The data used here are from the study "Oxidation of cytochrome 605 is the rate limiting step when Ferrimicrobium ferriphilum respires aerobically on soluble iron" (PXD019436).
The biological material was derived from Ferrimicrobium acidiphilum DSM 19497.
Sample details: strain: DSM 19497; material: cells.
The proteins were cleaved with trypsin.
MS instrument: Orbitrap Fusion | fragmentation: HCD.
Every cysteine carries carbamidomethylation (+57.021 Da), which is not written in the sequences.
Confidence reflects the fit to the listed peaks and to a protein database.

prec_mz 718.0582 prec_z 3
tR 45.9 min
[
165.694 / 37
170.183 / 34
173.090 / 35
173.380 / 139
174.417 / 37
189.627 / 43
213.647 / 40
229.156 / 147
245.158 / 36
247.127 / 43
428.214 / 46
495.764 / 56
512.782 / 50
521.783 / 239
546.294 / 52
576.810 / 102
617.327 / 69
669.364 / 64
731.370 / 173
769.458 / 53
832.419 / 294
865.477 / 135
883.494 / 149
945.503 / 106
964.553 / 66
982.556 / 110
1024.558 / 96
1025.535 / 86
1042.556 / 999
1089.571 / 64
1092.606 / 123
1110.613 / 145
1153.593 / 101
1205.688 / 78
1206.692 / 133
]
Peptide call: GLGTILDVGGVQPLTNALNDGK 90%
PTMs: none
Formula: C93H158N26O32
Calculated monoisotopic mass: 2151.1535 Da
Error: -0.4 ppm
Intensity explained: 72%
Bond coverage: 8 of 21
Residues the ladder does not order: G1-G10, L18-K22
Labelled peaks:
- 546.29: y5+
- 617.33: y6+
- 731.37: y7+
- 832.42: y8+
- 945.50: y9+
- 1042.56: y10+
- 521.78: y10++
- 883.49: b10+
- 982.56: b11+
- 1110.61: b12+
- 1025.54: y10-NH3+
- 512.78: y10-H2O++
- 1153.59: y11-NH3+
- 576.81: y11-H2O++
- 865.48: b10-H2O+
- 964.55: b11-H2O+
- 1092.61: b12-H2O+